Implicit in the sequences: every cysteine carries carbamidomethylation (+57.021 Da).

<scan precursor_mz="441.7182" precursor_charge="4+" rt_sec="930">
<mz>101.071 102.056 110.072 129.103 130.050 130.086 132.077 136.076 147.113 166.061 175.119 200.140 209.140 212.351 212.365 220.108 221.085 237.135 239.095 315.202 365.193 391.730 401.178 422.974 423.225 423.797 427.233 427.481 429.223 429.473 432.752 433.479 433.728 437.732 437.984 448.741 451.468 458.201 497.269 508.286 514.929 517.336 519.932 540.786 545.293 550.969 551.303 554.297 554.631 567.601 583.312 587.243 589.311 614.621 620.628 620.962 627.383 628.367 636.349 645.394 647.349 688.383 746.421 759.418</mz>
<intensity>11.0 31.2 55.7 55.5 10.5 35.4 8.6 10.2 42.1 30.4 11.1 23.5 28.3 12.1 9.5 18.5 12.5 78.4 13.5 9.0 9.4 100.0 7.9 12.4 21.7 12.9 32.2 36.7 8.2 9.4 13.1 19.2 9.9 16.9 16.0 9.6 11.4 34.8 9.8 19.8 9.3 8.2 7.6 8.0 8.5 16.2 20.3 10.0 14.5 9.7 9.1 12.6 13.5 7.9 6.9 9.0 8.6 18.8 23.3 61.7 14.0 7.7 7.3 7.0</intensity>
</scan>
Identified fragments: 102.056: immonium E, 110.072: immonium H, 129.103: y1-H2O, 130.086: y1-NH3, 147.113: y1, 401.178: b3, 448.741: y8 2+, 458.201: b4, 497.269: y9 2+, 540.786: y10 2+, 587.243: b5, 589.311: y11 2+, 688.383: y6, 759.418: y7
Plausible peptides:
1. RDEGEPSPHAGVCKPK (secure, 99%)
Modified residues: only the fixed ones
Molecular formula: C73H118N24O25S
Error: +0.9 ppm
Intensity explained: 27%
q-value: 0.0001
Probable second peptide in the scan: VHQSLAVK (2+, m/z 441.26): 237.135: b2, 365.193: b3, 517.336: y5, 636.349: b6, 645.394: y6

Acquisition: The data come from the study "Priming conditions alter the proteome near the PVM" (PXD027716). The specimen is from Mus musculus. Digestion was done with trypsin. The instrument was Q Exactive HF, and the fragmentation method was HCD.